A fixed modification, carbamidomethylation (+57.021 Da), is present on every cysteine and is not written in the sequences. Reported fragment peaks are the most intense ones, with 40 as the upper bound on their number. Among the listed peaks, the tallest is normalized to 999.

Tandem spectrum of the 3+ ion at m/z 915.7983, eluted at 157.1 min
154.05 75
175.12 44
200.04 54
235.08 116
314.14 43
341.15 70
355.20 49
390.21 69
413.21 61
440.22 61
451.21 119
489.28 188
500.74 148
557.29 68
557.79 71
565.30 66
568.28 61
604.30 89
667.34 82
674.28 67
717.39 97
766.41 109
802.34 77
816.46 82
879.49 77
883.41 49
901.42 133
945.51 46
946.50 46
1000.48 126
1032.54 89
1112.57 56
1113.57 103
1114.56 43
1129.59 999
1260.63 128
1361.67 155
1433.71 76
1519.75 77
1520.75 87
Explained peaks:
y1: 175.12
b2: 235.08
int PSE: 314.14
int PQD: 341.15
y3: 390.21
int PSEV: 413.21
int PQDV: 440.22
y4: 489.28
y10²⁺: 565.30
y5: 604.30
int PQDVQV: 667.34
b6: 674.28
y6: 717.39
b7: 802.34
y7: 816.46
b8-H2O: 883.41
b8: 901.42
y8: 945.51
b9: 1000.48
y9: 1032.54
y10-NH3: 1112.57
b10: 1113.57
y10: 1129.59
y11: 1260.63
y12: 1361.67
y14: 1519.75
y14 13C: 1520.75
First choice: SM[Oxidation]PQDVQVVLLSATMPSEVLDVTNR
Match confidence: 99%
Also possible: none in contention
PTMs: oxidation on M2; Matched intensity: 77%; Bonds covered: 18 of 24; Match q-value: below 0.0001; Neutral mass: 2744.373 Da; Order taken from the database: S1-M2, P3-V6, S12-A13, T23-N24

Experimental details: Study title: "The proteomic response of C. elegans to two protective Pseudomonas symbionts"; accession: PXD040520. Sample from Caenorhabditis elegans. The enzyme used for digestion was trypsin. The mass spectrometer used was Orbitrap Fusion Lumos, with HCD as the fragmentation method.